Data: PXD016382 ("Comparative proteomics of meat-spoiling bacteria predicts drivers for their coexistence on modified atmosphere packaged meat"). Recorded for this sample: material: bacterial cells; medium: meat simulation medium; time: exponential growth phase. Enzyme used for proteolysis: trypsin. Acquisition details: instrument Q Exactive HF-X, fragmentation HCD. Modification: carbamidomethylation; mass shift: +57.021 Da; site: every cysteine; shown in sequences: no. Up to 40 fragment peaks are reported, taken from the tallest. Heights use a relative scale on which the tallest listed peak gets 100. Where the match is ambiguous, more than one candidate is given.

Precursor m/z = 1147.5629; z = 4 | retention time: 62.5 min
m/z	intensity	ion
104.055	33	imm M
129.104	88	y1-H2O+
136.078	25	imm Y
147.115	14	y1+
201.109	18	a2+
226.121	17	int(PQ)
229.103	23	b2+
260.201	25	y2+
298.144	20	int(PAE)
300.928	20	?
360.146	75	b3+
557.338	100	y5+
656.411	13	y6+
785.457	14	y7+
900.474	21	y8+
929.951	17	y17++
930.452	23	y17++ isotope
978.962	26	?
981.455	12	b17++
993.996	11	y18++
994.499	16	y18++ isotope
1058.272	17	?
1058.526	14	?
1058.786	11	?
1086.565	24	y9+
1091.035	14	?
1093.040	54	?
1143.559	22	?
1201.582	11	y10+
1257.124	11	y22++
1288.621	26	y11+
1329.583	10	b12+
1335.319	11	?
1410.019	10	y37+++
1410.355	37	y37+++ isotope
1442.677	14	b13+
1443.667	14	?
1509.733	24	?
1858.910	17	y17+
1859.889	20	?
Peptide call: MPMPQWGGDLSELKFEDITYYVKPSEGTVSDWDEVPAEIK (highly likely, 90%)
Share of listed intensity explained: 75%
Backbone bonds with an ion: 17 of 39
From protein: Fe-S cluster assembly protein SufB (sufB, A0A1D2KL64)
Precursor neutral mass: 4586.222 Da
Stretches of unproven order: M1-P2, P4-E12, K14-D17, T19-V22, P24-V29, P36-E38